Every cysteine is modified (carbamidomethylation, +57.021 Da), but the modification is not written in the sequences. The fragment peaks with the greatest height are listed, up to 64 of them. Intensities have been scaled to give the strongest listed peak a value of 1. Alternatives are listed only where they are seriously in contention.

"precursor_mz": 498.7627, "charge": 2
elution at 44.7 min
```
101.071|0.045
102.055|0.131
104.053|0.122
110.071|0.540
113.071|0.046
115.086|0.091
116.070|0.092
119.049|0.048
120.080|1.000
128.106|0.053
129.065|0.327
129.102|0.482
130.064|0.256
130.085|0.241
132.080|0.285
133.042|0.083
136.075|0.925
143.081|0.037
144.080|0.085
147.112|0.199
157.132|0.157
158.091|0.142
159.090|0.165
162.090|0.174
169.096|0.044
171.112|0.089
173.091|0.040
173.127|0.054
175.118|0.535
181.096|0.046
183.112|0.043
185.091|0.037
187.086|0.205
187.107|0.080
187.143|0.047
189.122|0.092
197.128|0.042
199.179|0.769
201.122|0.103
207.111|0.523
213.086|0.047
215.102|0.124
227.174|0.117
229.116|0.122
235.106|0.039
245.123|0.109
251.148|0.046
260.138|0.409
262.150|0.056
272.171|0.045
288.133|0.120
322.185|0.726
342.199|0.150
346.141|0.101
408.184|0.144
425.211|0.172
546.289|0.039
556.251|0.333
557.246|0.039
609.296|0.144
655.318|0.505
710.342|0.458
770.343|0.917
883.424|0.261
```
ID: ILDVMYSR
P(correct): 0.99
Modified residues: none | Monoisotopic mass: 995.5110 Da | Share of listed intensity explained: 39% | Cleavages seen: 7 of 7 | Source protein: DNA-dependent protein kinase catalytic subunit (PRKDC, P78527) | Order taken from the database: none
Identified fragments:
```
101.071|0.045 = ?
102.055|0.131 = ?
104.053|0.122 = Imm-M
110.071|0.540 = ?
113.071|0.046 = ?
115.086|0.091 = ?
116.070|0.092 = ?
119.049|0.048 = ?
120.080|1.000 = ?
128.106|0.053 = ?
129.065|0.327 = ?
129.102|0.482 = ?
130.064|0.256 = ?
130.085|0.241 = ?
132.080|0.285 = ?
133.042|0.083 = ?
136.075|0.925 = Imm-Y
143.081|0.037 = ?
144.080|0.085 = ?
147.112|0.199 = ?
157.132|0.157 = ?
158.091|0.142 = y1-NH3+
159.090|0.165 = ?
162.090|0.174 = ?
169.096|0.044 = ?
171.112|0.089 = ?
173.091|0.040 = ?
173.127|0.054 = ?
175.118|0.535 = y1+
181.096|0.046 = ?
183.112|0.043 = ?
185.091|0.037 = ?
187.086|0.205 = ?
187.107|0.080 = ?
187.143|0.047 = ?
189.122|0.092 = ?
197.128|0.042 = ?
199.179|0.769 = a2+
201.122|0.103 = ?
207.111|0.523 = ?
213.086|0.047 = ?
215.102|0.124 = ?
227.174|0.117 = b2+
229.116|0.122 = ?
235.106|0.039 = ?
245.123|0.109 = y2-NH3+
251.148|0.046 = ?
260.138|0.409 = ?
262.150|0.056 = y2+
272.171|0.045 = ?
288.133|0.120 = ?
322.185|0.726 = ?
342.199|0.150 = b3+
346.141|0.101 = internal DVM
408.184|0.144 = y3-NH3+
425.211|0.172 = y3+
546.289|0.039 = ?
556.251|0.333 = y4+
557.246|0.039 = ?
609.296|0.144 = ?
655.318|0.505 = y5+
710.342|0.458 = ?
770.343|0.917 = y6+
883.424|0.261 = y7+
```

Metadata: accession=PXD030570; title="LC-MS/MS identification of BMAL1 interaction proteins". The sample is from Homo sapiens. The study examines how the circadian clock protein BMAL1 protects primate mesenchymal progenitor cells from aging by stabilizing heterochromatin and silencing LINE1. This dataset identifies BMAL1-interacting proteins by pull-down with BMAL1 as bait compared with a luciferase (Luc) control, followed by LC-MS/MS. The digestion used trypsin. Fragmentation was carried out by HCD, with Q Exactive as the instrument.